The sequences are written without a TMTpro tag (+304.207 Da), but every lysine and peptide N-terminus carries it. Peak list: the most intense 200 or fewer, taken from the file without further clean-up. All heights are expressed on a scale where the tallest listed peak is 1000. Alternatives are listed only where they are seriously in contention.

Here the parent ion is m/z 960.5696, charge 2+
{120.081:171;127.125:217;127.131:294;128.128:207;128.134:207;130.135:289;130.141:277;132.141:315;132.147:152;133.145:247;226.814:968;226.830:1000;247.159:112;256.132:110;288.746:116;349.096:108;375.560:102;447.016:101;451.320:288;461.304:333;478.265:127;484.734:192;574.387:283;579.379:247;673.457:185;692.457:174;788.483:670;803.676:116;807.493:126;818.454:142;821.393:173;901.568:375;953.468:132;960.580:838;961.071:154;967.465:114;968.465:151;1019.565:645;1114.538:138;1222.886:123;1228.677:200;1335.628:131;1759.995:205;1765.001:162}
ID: GVLVDIPDDIQK
How sure: 0.99
Could also be: none
Matched intensity: 50%; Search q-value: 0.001; Protein: rRNA methyltransferase (Bd0690, Q6MPZ8); Position in protein: 313-324; Measured neutral mass: 1919.125 Da; Order taken from the database: G1-V2, P7-D8
Labelled peaks: 127.125: reporter | 127.131: reporter | 128.128: reporter | 128.134: reporter | 130.135: reporter | 130.141: reporter | 132.141: reporter | 132.147: reporter | 133.145: reporter | 451.320: y1 | 461.304: b2 | 574.387: b3 | 579.379: y2 | 673.457: b4 | 692.457: y3 | 788.483: b5 | 807.493: y4 | 901.568: b6 | 1019.565: y6 | 1228.677: b9

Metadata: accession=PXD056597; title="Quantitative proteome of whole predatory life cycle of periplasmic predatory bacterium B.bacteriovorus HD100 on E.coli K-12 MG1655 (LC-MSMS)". The sample originates from Bdellovibrio bacteriovorus HD100. The sample was digested using trypsin. MS instrument: Orbitrap Fusion Lumos.